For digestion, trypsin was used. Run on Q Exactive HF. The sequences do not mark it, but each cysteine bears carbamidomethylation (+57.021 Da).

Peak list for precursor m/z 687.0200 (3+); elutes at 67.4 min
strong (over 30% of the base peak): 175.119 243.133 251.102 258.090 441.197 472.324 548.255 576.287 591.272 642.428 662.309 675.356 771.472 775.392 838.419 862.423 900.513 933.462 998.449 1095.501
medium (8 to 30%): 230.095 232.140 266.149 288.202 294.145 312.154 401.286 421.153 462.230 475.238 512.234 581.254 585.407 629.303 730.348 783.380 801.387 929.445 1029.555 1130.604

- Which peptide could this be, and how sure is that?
  SGVTHFTAQTEEEGLALIR (confidence 0.99)

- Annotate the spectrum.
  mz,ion
642.428,y6
900.513,y8
472.324,y4
771.472,y7
175.119,y1
801.387,b8
929.445,b9
1029.555,y9
401.286,y3
730.348,b7
783.380,b8-H2O
629.303,b6
1130.604,y10
288.202,y2
585.407,y5
Likely interfering peptide: DYPCYVTGWGR/2 at m/z 687.30, with y2 232.140, y4 475.238, y5 576.287, y6 675.356, y7 838.419, y8 998.449, y9 1095.501